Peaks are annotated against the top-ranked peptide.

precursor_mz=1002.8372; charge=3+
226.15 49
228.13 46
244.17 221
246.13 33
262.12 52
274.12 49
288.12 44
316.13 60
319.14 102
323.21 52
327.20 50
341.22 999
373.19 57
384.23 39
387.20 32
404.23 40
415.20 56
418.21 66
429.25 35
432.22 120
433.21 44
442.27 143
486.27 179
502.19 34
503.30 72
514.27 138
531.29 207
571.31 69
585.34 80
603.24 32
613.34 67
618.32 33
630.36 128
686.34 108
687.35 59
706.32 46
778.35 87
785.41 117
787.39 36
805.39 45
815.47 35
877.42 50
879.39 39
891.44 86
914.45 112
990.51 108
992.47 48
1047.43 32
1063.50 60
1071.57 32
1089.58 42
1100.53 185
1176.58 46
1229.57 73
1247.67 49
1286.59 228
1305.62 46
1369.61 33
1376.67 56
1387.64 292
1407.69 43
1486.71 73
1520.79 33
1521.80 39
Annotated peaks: {"244.17": "y2 +PK", "341.22": "y3 +P", "442.27": "y4 +T", "571.31": "y5 +E", "686.34": "y6 +D", "785.41": "y7 +V", "914.45": "y8 +E", "1100.53": "y9 +W", "1229.57": "y10 +E", "1286.59": "y11 +G", "1387.64": "y12 +T", "1486.71": "y13 +V", "418.21": "b4", "531.29": "b5 +L", "630.36": "b6 +V", "815.47": "b8 +GK", "1247.67": "b12", "1407.69": "b13 +C[Carbamidomethyl]", "1520.79": "b14 +L", "226.15": "y2-18", "323.21": "y3-18", "514.27": "b5-17", "613.34": "b6-17", "503.30": "a5", "228.13": "internal-NL", "246.13": "internal-C[Carbamidomethyl]L-28", "262.12": "internal-FN", "274.12": "internal-C[Carbamidomethyl]L", "288.12": "internal-TGE", "316.13": "internal-EW", "319.14": "internal-GFN", "327.20": "internal-NLV", "373.19": "internal-C[Carbamidomethyl]LV", "384.23": "internal-NLVG", "415.20": "internal-WEV", "432.22": "internal-GFNL", "502.19": "internal-GEWE", "706.32": "internal-PTSFC[Carbamidomethyl]L", "1521.80": "b14 isotope"}
Best hit: VGFNLVGKPTSFC[Carbamidomethyl]LVTGEWEVDETPPK 99%
Molecular formula: C137H208N32O42S | Precursor error: +1.8 ppm | Intensity explained: 76% | Backbone bonds with an ion: 18 of 26 | Organism: Dreissena polymorpha | Neutral mass: 3005.490 Da | Order not shown by the fragments: V1-N4, G7-K8, P9-F12, P26-K27

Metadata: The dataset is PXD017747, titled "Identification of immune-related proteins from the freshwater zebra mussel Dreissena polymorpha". The biological material was derived from Dreissena polymorpha. The protease here was trypsin. Data were collected on Q Exactive HF.